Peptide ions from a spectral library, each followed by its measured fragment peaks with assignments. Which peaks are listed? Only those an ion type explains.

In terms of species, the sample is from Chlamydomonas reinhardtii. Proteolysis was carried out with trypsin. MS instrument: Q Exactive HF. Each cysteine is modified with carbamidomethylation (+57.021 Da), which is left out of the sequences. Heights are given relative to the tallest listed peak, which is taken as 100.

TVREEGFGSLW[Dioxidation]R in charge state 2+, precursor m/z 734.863
158.092 : 5 <y1-NH3>
173.129 : 12 <a2>
175.119 : 18 <y1>
201.124 : 4 <b2>
340.198 : 3 <b3-NH3>
357.224 : 7 <b3>
376.161 : 29 <y2-NH3>
393.188 : 3 <y2>
469.242 : 3 <b4-NH3>
506.274 : 2 <y3>
587.314 : 9 <a5>
615.310 : 21 <b5>
626.292 : 28 <y10-NH3^2>
634.805 : 10 <y10^2>
650.327 : 19 <y5>
725.856 : 41 <prec-H2O^2>
797.396 : 12 <y6>
854.415 : 85 <y7>
876.421 : 19 <b8>
935.462 : 11 <a9>
945.441 : 18 <b9-H2O>
963.452 : 38 <b9>
983.460 : 53 <y8>
1048.539 : 50 <a10>
1076.541 : 26 <b10>
1112.502 : 100 <y9>
1251.582 : 95 <y10-NH3>
1266.608 : 30 <a11>
1294.607 : 27 <b11>
Match confidence: very likely

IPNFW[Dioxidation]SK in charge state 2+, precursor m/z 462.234
120.081 : 6 <Imm-F>
129.102 : 7 <y1-H2O>
130.086 : 3 <y1-NH3>
147.113 : 5 <y1>
234.145 : 5 <y2>
359.171 : 5 <int(PNF)>
397.179 : 5 <y6-NH3^2>
405.692 : 25 <y6^2>
435.188 : 13 <y3-NH3>
452.210 : 15 <y3>
480.185 : 6 <int(NFW[Dioxidation])>
567.220 : 3 <int(NFW[Dioxidation]S)>
577.236 : 5 <int(PNFW[Dioxidation])>
599.283 : 41 <y4>
696.299 : 20 <y5-NH3>
713.325 : 100 <y5>
810.376 : 46 <y6>
Match confidence: very likely